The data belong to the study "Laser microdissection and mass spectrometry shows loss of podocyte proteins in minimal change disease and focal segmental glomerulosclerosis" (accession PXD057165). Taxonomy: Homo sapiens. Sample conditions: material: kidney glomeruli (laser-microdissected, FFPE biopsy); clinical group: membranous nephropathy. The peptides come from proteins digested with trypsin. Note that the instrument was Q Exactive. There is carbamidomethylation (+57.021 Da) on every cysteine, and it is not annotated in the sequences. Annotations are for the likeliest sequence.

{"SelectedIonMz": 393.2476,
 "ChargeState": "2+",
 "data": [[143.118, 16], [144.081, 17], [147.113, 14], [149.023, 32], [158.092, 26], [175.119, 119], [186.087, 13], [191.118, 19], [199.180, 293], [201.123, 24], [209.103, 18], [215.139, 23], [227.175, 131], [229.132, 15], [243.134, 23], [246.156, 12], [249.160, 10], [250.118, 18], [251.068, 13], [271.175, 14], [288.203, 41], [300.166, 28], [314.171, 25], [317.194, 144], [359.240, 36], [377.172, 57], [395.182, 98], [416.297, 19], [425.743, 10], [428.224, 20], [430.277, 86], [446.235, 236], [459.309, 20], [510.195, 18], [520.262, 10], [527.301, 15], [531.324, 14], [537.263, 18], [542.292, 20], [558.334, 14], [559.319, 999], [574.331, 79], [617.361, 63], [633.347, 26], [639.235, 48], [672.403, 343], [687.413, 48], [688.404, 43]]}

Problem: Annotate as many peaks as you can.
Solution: y1-NH3 (158.092), y1 (175.119), a2 (199.180), LE-CO internal (215.139), b2 (227.175), y2-NH3 (229.132), LE internal (243.134), y2 (246.156), y3-NH3 (300.166), LEA internal (314.171), y3 (317.194), y4-H2O (428.224), y4 (446.235), y5-NH3 (542.292), y5 (559.319), y6 (672.403)

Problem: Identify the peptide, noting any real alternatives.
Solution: ILLEAAR (prob. 90%)